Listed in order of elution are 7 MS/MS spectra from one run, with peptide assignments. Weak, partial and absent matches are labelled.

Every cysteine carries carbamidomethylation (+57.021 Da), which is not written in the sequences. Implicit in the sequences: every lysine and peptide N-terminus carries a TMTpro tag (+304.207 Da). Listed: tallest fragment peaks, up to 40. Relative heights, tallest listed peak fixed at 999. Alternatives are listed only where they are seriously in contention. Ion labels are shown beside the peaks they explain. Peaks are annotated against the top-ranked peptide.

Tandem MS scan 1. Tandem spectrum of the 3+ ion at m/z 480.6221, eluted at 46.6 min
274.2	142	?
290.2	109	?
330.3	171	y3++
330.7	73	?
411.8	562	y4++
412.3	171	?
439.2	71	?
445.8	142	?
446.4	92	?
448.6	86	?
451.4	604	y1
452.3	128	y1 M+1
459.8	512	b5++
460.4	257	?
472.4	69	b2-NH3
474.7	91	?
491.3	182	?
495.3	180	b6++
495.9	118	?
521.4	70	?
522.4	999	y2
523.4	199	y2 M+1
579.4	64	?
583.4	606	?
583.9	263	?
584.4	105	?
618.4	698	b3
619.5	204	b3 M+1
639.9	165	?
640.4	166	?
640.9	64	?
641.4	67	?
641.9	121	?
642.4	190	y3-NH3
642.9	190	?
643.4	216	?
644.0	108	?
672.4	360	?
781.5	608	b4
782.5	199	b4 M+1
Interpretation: LAEYHAK - 75%; or none of these - 25%

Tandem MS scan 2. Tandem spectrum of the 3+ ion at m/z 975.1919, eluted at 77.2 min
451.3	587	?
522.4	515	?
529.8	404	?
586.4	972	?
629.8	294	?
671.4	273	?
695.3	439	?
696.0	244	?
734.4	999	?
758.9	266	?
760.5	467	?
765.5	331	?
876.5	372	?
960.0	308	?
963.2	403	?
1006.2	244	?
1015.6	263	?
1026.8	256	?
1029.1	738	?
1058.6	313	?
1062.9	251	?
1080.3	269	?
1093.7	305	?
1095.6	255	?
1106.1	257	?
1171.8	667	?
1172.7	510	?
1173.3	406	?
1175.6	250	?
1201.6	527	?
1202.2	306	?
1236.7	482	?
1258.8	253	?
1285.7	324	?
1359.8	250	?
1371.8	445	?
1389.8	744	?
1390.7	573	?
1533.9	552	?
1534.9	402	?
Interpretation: unidentified

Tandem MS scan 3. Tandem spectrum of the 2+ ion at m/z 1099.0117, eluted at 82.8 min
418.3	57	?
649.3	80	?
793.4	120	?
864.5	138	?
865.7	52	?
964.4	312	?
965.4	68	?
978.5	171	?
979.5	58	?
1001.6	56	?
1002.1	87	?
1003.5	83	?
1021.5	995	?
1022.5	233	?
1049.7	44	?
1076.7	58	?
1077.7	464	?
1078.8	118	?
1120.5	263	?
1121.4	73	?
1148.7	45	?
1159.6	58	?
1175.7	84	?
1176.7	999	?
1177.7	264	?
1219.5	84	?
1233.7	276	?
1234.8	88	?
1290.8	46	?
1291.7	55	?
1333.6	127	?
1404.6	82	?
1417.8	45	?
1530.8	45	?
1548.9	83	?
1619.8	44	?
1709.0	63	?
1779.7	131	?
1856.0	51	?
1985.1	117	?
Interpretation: unknown

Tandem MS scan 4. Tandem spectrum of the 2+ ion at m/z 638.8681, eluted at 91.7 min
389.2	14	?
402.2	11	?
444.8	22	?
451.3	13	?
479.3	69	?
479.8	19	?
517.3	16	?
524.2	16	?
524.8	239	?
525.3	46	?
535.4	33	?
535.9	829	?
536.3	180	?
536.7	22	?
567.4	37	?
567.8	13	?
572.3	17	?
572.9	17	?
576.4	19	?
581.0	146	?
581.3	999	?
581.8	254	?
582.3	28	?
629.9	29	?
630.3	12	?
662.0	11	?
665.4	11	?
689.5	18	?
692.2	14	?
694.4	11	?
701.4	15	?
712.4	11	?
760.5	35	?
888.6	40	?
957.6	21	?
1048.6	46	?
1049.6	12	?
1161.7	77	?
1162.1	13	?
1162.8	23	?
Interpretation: not identified

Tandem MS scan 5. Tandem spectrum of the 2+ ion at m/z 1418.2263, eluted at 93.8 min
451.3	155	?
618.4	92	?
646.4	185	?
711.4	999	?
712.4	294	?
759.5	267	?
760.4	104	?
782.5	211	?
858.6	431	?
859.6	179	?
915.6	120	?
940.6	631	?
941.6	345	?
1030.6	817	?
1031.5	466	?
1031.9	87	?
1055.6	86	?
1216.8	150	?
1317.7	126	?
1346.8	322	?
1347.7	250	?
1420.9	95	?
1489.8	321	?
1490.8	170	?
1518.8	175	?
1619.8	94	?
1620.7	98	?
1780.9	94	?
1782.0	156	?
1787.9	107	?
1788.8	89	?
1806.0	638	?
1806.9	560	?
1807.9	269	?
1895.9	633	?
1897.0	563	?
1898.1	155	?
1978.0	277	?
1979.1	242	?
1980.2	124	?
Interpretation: unassigned

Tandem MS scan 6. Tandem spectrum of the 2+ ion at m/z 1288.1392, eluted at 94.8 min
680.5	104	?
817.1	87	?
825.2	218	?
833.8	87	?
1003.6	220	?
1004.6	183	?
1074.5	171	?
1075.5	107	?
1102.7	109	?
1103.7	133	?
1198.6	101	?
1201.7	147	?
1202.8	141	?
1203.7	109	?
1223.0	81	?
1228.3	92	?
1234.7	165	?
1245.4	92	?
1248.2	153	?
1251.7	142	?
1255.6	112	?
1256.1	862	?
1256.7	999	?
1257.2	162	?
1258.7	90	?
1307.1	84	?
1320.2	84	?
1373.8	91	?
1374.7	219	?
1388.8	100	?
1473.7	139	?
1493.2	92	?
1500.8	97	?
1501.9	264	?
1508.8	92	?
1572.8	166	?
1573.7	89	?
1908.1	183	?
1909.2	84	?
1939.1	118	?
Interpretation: unknown

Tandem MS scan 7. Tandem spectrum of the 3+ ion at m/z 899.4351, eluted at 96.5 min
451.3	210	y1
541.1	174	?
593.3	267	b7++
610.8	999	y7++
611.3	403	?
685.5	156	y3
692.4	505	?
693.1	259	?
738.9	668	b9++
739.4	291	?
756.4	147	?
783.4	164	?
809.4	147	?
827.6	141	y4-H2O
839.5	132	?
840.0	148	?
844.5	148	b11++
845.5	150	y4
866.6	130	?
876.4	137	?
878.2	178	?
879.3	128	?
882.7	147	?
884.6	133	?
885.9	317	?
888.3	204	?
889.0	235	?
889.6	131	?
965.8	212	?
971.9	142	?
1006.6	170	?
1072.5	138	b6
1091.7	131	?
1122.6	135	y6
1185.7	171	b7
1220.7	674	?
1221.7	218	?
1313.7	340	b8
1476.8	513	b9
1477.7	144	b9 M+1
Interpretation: ICDTDYIQYPNYCSFK at M+1 - 90%
Formula: C109[13C]14H181N23[15N]4O36S2
Theoretical neutral mass: 2694.2955 Da
Backbone bonds with an ion: 9 of 15
Order not fixed by the main ion series: I1-Y6, S14-F15

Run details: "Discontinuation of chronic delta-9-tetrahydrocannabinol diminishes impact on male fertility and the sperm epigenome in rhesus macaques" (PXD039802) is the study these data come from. Taxon: Macaca mulatta. The sample: run type: fraction series; material: seminal fluid; mixed conditions: pre-THC, moderate THC, heavy THC and post-discontinuation samples plus pooled reference. Protein digestion was performed with trypsin. Data were collected on Orbitrap Fusion. The fragment scans are low resolution (about ±0.5 m/z).